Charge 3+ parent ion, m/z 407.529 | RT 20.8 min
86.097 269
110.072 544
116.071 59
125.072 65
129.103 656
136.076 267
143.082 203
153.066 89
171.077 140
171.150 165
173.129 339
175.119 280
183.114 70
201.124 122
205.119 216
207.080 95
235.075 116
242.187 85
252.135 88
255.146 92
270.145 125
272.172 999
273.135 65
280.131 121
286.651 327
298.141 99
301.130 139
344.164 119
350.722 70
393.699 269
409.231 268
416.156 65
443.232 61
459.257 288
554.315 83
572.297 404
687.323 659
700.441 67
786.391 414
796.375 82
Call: M(ox)STVVDYHPR, probability 99%
Calculated mass: 1219.5656 Da | Intensity explained: 70% | Backbone bonds with an ion: 8 of 9 | Source protein: biotin synthase (FUG_LOCUS431632, A0A4E9EF55) | Position in protein: 35-44 | Organism: Gibberella zeae | Measured neutral mass: 1219.565 Da
Annotation: 110.072 imm(H) | 136.076 imm(Y) | 171.077 b2-CH4SO | 173.129 int(TV-CO) | 175.119 y1 | 183.114 int(TV-H2O) | 201.124 int(TV) | 205.119 y3++ | 207.080 a2 | 235.075 b2 | 255.146 y2-NH3 | 272.172 y2 | 273.135 int(YH-CO) | 286.651 y4++ | 301.130 int(YH) | 344.164 y5++ | 393.699 y6++ | 409.231 y3 | 416.156 int(DYH) | 443.232 y7++ | 572.297 y4 | 687.323 y5 | 786.391 y6

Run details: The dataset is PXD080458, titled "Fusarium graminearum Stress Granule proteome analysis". The sample under study is from Fusarium graminearum. Sample details: extract: stress granule-enriched fraction. Proteins were proteolysed with trypsin. Note that the instrument was Q Exactive.